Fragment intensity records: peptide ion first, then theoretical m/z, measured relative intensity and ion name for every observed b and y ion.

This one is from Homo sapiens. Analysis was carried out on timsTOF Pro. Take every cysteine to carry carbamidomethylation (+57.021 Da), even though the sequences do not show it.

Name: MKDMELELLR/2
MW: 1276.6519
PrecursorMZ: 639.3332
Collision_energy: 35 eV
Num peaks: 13
375.170 183 b3
401.287 618 y3
506.210 321 b4
530.330 386 y4
635.253 228 b5
643.414 999 y5
748.337 272 b6
772.456 588 y6
903.497 500 y7
990.463 232 b8
1018.524 613 y8
1103.547 277 b9
1146.619 376 y9

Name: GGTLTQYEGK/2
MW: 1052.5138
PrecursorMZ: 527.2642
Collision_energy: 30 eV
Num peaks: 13
204.134 87 y2
216.098 123 b3
329.182 193 b4
333.177 120 y3
430.230 181 b5
496.240 440 y4
558.288 89 b6
624.299 171 y5
725.346 999 y6
838.430 226 y7
850.394 63 b8
939.478 62 y8
996.500 66 y9

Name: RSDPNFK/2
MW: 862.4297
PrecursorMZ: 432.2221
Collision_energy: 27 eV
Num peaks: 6
294.181 853 y2
359.167 801 b3
456.220 887 b4
505.277 999 y4
570.263 982 b5
717.331 861 b6

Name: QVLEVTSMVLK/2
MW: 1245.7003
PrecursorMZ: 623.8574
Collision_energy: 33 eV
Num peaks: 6
359.265 691 y3
678.385 999 y6
777.454 542 y7
906.496 861 y8
1019.581 776 y9
1118.649 638 y10